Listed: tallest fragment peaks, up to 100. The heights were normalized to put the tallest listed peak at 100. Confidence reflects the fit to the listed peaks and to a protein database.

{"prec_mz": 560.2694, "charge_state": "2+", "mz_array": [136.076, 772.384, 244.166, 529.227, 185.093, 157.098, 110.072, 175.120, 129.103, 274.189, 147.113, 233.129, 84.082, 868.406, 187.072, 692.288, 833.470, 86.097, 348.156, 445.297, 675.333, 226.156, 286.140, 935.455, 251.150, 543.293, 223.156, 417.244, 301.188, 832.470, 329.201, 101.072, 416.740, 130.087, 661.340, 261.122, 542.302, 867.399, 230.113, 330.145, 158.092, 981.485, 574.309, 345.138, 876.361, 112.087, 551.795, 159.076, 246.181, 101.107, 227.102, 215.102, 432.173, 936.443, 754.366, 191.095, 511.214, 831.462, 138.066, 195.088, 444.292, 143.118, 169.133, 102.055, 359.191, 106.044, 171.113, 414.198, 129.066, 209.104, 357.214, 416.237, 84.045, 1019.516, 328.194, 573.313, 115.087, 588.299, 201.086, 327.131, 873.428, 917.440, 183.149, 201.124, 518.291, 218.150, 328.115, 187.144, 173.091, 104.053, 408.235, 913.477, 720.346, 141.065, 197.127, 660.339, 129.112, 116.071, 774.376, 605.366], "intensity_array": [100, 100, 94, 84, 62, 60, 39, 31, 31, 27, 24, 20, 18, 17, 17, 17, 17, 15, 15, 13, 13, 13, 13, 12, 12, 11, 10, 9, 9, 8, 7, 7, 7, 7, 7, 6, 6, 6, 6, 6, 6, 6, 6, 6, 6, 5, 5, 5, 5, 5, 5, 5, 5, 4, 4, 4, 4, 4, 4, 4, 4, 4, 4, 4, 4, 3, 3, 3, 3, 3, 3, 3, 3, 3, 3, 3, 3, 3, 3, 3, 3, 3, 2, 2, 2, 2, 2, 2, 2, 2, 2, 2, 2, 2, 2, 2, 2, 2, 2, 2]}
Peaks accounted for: 147.113 (y1); 244.166 (y2); 359.191 (y3); 588.299 (y5); 675.333 (y6); 772.384 (y7); 935.455 (y8); 185.093 (b2); 348.156 (b3); 129.103 (y1-H2O); 130.087 (y1-NH3); 226.156 (y2-H2O); 286.140 (y5-NH3++); 917.440 (y8-H2O); 330.145 (b3-H2O); 157.098 (a2); 230.113 (int TQ); 233.129 (int PY-CO); 261.122 (int PY); 327.131 (int TQD-H2O); 345.138 (int TQD); 414.198 (int PSTQ); 432.173 (int STQD); 529.227 (int PSTQD); 84.045 (Q-NH3 immonium); 84.082 (K-NH3 immonium); 101.072 (Q immonium); 101.107 (K immonium); 136.076 (Y immonium)
Call: SPYPSTQDPK [99%]
Modifications: none; Formula: C49H74N12O18; Monoisotopic mass: 1118.5244 Da; Precursor error: -0.1 ppm; Cleavages seen: 7 of 9

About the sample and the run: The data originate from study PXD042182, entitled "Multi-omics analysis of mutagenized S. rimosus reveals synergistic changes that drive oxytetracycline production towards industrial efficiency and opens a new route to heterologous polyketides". Sample: Streptomyces rimosus subsp. rimosus. Experimental condition: material: cells. Digestion protease: trypsin. Measured on Q Exactive HF. Fragment peaks have been charge-reduced to 1+ wherever their charge could be determined.